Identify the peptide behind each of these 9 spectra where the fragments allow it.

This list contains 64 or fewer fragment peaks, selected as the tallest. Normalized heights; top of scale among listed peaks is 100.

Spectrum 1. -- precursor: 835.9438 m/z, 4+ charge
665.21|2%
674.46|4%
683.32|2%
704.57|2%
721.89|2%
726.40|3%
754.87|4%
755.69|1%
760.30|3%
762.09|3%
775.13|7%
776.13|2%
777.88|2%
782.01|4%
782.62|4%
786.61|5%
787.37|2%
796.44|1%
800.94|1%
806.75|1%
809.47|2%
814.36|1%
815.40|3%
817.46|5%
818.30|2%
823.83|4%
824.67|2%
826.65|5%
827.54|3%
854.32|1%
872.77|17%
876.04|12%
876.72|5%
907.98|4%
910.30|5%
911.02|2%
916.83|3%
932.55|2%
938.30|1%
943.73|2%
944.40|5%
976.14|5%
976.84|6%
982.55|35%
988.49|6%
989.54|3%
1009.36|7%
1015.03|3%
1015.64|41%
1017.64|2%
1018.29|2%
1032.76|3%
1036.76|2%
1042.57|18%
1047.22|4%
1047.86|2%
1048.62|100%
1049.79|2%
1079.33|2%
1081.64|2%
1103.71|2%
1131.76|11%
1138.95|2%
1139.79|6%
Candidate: VVVVDTLKPQPTISLVEDTGSN[Deamidated]NTDKITNNK
How sure: 30%
Could also be: VVVVDTLKPQPTISLVEDTGSNNTDKITNN[Deamidated]K, probability 20%; VVVVDTLKPQPTISLVEDTGSNNTDKITN[Deamidated]NK, probability 20%; VVVVDTLKPQPTISLVEDTGSNN[Deamidated]TDKITNNK, probability 20%
Measured neutral mass: 3339.746 Da
Peak identities (top candidate):
876.04,y16^2
1131.76,y21^2
872.77,y24^3
982.55,y27^3
1015.64,y28^3
1048.62,y29^3
726.40,b7
1042.57,y29-H2O^3 or y29-NH3^3

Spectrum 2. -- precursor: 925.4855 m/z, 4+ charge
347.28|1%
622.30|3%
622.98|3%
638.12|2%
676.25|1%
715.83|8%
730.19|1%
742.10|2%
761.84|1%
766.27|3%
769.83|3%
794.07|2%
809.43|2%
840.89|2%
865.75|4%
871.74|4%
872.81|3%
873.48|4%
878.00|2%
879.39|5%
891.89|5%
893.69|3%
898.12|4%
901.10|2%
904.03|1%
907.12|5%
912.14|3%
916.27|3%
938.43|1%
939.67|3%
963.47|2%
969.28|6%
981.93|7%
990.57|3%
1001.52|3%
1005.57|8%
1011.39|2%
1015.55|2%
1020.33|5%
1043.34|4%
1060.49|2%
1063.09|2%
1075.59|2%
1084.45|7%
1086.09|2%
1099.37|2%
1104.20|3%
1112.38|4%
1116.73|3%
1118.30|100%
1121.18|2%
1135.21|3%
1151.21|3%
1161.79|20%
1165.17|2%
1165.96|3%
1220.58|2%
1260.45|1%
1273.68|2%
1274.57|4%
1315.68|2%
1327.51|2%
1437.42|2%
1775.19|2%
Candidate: NTMPAGIAGADDEKASGIELIITRPLGGAQLTAN[Deamidated]FGK
How sure: 55%
Could also be: NTMPAGIAGADDEKASGIELIITRPLGGAQ[Deamidated]LTANFGK, probability 10%; NTMPAGIAGADDEKASGIELIITRPLGGAQLTANFGK with an M+1 precursor, probability 10%
Measured neutral mass: 3697.913 Da
Peak identities (top candidate):
1274.57,y13
715.83,y14^2
981.93,y29^3
1005.57,y30^3
1043.34,y31^3
1118.30,y34^3
1161.79,y35^3
794.07,b17^2
1084.45,b22^2
1135.21,b23^2
990.57,y10-NH3
1075.59,b22-H2O^2

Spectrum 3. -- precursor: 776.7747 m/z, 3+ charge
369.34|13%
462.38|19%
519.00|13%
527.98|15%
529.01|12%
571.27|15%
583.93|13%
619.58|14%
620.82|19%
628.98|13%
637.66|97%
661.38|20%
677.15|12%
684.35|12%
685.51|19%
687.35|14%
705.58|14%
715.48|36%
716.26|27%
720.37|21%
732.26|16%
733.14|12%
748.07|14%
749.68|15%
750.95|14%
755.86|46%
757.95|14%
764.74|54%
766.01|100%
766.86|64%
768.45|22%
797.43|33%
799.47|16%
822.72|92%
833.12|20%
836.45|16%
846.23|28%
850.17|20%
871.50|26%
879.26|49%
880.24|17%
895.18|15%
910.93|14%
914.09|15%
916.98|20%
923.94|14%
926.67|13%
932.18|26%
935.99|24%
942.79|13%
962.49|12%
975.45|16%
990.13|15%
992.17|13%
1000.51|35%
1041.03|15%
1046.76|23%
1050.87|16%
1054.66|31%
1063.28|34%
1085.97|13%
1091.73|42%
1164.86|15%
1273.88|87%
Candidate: ASGIELIITRPLGGAQLTANFGK with an M+1 precursor
How sure: 65%
Could also be: ASGIELIITRPLGGAQLTAN[Deamidated]FGK, probability 15%; ASGIELIITRPLGGAQ[Deamidated]LTANFGK, probability 5%
Measured neutral mass: 2327.302 Da (M+1 peak)
Peak identities (top candidate):
1273.88,y13
637.66,y13^2
715.48,y14^2
766.01,y15^2
822.72,y16^2
879.26,y17^2
935.99,y18^2
1000.51,y19^2
571.27,b6
684.35,b7
797.43,b8
1054.66,b10
527.98,b10^2
846.23,b17^2
932.18,b19^2

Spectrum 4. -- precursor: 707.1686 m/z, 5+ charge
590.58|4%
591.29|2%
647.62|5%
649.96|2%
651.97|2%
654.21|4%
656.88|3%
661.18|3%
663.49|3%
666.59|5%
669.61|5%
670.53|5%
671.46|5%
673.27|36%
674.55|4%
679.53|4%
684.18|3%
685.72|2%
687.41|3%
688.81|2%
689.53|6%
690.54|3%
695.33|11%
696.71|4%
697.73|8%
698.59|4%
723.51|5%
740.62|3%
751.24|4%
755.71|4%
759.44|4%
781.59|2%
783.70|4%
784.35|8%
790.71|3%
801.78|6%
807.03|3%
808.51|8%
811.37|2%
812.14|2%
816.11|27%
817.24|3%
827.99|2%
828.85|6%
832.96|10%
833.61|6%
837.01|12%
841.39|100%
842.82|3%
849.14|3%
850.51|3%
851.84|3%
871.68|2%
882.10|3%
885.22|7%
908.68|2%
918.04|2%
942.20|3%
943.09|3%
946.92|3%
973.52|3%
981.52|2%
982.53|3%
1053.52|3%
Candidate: unknown
Measured neutral mass: 3530.807 Da

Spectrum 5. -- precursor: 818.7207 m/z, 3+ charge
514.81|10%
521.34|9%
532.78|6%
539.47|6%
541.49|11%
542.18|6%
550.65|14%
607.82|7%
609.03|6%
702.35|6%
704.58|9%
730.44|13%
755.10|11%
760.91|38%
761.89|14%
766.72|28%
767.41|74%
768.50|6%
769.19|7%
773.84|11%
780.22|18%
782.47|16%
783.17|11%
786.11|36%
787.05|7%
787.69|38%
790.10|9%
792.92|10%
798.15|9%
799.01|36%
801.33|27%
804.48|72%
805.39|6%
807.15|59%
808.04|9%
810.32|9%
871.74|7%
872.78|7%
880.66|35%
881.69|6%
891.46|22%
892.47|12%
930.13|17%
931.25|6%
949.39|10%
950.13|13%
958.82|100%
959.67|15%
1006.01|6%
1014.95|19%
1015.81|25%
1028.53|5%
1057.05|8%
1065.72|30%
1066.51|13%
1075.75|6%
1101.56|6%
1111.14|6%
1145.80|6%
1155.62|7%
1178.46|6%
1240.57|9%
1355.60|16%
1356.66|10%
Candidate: VGPATLGVYTSGDDAHSTNVNASAK with a sodium ion in place of a proton (+21.982 Da) (unlocalised)
How sure: 90%
Measured neutral mass: 2453.140 Da
Peak identities:
804.48,y8
891.46,y9
607.82,y12^2
799.01,y16^2
880.66,y17^2
930.13,y18^2
958.82,y19^2
1014.95,y20^2
1065.72,y21^2
786.11,y24^3
539.47,b6
1240.57,b13
1355.60,b14
782.47,b16^2
1075.75,b22^2
790.10,y16-H2O^2
1006.01,y20-H2O^2
521.34,b6-H2O
805.39,y8 13C
892.47,y9 13C
1356.66,b14 13C

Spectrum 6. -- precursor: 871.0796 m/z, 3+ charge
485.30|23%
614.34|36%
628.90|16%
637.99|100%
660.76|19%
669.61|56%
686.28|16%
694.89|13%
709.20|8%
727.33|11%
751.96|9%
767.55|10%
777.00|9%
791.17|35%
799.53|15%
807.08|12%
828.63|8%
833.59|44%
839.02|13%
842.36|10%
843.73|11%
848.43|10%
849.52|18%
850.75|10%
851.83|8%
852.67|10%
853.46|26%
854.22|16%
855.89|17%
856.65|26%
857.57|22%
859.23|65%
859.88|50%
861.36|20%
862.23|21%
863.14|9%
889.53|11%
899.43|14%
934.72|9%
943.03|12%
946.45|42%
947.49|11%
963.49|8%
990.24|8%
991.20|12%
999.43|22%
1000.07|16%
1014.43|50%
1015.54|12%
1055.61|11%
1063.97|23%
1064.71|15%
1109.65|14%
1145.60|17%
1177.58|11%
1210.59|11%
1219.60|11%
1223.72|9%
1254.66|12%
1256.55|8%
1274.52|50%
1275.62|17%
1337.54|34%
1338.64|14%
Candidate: KGNTGDIFIYNNPYN[Deamidated]GDIEYFR
How sure: 99%
Modifications: deamidation on N15
Calculated mass: 2610.2027 Da
Measured neutral mass: 2610.217 Da
Peak identities:
485.30,y3
614.34,y4
727.33,y5
842.36,y6
899.43,y7
1014.43,y8
1177.58,y9
1274.52,y10
637.99,y10^2
694.89,y11^2
751.96,y12^2
833.59,y13^2
963.49,y15^2
686.28,b7
946.45,b9
1109.65,b10
1223.72,b11
1337.54,b12
669.61,b12^2
799.53,b14^2
943.03,b17^2
999.43,b18^2
1063.97,b19^2
1145.60,b20^2
1256.55,y10-H2O
947.49,b9 13C
1015.54,y8 13C
1275.62,y10 13C
1338.64,b12 13C

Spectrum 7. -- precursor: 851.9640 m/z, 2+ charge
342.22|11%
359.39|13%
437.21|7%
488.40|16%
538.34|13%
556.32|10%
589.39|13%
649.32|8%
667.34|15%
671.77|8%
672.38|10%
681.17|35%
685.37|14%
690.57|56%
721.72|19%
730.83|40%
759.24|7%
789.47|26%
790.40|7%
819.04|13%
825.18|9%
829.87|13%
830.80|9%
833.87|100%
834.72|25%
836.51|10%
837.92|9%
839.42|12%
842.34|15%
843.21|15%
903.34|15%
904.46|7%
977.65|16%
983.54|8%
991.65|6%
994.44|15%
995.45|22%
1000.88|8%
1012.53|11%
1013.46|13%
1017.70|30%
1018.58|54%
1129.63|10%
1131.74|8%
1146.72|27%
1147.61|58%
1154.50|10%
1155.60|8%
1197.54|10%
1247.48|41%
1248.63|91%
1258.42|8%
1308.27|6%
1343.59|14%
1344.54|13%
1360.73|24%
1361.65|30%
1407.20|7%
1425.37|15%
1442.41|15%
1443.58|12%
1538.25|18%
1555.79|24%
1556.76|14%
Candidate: ELVLTENN[Deamidated]VTTEVLK
How sure: 50%
Could also be: ELVLTEN[Deamidated]NVTTEVLK, probability 45%
Measured neutral mass: 1701.913 Da
Peak identities (top candidate):
359.39,y3
488.40,y4
589.39,y5
690.57,y6
789.47,y7
1018.58,y9
1147.61,y10
1248.63,y11
1361.65,y12
681.17,y12^2
730.83,y13^2
342.22,b3
556.32,b5
685.37,b6
1013.46,b9
1129.63,y10-H2O
437.21,b4-H2O
538.34,b5-H2O
667.34,b6-H2O
995.45,b9-H2O
1197.54,b11-H2O
672.38,y6-H2O or y12-H2O^2
790.40,y7 13C

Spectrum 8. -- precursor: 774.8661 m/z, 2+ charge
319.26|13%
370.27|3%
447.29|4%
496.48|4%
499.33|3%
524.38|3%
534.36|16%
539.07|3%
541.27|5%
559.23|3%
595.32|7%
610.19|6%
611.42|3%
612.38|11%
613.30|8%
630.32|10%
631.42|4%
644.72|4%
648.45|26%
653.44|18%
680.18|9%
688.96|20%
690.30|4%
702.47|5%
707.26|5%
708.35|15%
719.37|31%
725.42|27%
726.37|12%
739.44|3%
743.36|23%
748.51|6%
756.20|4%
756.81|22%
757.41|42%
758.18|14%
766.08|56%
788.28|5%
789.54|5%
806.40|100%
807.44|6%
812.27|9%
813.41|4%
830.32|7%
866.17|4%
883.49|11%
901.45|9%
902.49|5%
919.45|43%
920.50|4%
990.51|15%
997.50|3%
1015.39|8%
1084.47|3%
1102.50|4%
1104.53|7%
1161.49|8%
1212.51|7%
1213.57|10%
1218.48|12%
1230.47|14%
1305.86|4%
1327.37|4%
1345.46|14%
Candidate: ATASGGNALSANSQN[Deamidated]GK
How sure: 95%
Modifications: deamidation on N15
Calculated mass: 1547.7176 Da
Measured neutral mass: 1547.718 Da
Peak identities:
319.26,y3
447.29,y4
534.36,y5
648.45,y6
719.37,y7
806.40,y8
919.45,y9
990.51,y10
1104.53,y11
1161.49,y12
1218.48,y13
653.44,y14^2
688.96,y15^2
739.44,y16^2
559.23,b7
630.32,b8
743.36,b9
830.32,b10
901.45,b11
1015.39,b12
1102.50,b13
1230.47,b14
788.28,y8-H2O
370.27,b5-H2O
541.27,b7-H2O
612.38,b8-H2O
725.42,b9-H2O
883.49,b11-H2O
997.50,b12-H2O
1084.47,b13-H2O
1212.51,b14-H2O
1213.57,b14-NH3
766.08,precursor-H2O^2
631.42,b8 13C
807.44,y8 13C
920.50,y9 13C

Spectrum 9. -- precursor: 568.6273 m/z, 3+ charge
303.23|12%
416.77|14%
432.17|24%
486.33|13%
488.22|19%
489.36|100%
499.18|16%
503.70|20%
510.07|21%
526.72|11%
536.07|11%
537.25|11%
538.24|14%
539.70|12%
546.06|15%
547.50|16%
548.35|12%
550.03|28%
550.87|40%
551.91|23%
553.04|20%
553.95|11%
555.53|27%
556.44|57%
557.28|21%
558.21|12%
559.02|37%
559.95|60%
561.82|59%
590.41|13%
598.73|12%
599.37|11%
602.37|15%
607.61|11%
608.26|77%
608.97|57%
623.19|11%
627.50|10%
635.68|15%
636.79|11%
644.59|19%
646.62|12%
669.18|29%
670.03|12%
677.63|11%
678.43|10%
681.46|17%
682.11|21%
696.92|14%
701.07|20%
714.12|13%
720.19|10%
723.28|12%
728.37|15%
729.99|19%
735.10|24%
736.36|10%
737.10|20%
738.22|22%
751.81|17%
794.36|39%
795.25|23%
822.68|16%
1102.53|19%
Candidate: N[Deamidated]STLAPLGSM[Oxidation]LIGEGAR
How sure: 85%
Modifications: deamidation on N1 and oxidation on M10
Calculated mass: 1702.8560 Da
Measured neutral mass: 1702.860 Da
Peak identities:
303.23,y3
432.17,y4
489.36,y5
602.37,y6
503.70,y10^2
559.95,y11^2
608.97,y12^2
644.59,y13^2
701.07,y14^2
488.22,b5
1102.53,b11
608.26,b12^2
729.99,b15^2

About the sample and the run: Species in the dataset: Bathymodiolus thermophilus and Bathymodiolus azoricus. Digest: trypsin. Expect fragment mass errors of up to 0.5 m/z.